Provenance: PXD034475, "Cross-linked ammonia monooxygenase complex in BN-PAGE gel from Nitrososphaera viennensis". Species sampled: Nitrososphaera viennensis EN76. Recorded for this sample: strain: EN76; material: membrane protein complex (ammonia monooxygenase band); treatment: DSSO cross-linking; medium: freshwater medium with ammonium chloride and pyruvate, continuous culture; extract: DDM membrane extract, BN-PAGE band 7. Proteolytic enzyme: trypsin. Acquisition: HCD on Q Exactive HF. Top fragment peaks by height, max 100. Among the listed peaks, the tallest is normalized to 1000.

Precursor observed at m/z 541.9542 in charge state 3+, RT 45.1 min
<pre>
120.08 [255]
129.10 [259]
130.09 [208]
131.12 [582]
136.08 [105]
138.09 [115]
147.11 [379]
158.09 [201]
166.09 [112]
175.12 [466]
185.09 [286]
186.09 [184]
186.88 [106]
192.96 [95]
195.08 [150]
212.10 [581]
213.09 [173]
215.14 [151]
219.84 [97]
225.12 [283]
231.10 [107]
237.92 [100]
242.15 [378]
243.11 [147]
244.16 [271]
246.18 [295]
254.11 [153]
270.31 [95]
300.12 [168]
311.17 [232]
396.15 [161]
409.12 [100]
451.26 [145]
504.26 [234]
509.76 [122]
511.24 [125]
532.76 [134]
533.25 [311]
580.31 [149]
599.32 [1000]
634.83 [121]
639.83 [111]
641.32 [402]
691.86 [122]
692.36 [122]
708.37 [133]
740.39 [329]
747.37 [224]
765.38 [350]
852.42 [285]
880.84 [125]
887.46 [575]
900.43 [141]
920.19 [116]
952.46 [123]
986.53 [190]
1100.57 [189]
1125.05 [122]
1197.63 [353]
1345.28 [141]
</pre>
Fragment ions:
y1 +K	147.11
y2 +V	246.18
y4 +EE	504.26
y5 +H	641.32
y6 +V	740.39
y7 +F	887.46
y8 +V	986.53
y9 +N	1100.57
y10 +P	1197.63
y10^2	599.32
y11^2 +A	634.83
y12^2 +N	691.86
b2 +IQ	242.15
y1-H2O	129.10
y1-NH3	130.09
y13-NH3^2	747.37
b2-NH3	225.12
int(NA-CO)	158.09
int(NA)	186.09
int(PN)	212.10
int(QN)	243.11
int(PNV)	311.17
int(HEE)	396.15
imm. F	120.08
y12^2+i	692.36
Proposed peptide: IQNAPNVFVHEEVK
ID confidence: 0.99
Competing matches: none
Modifications: none | Molecular formula: C73H114N20O22 | Intensity explained: 55% | Taxon: Nitrososphaera viennensis | Measured neutral mass: 1622.841 Da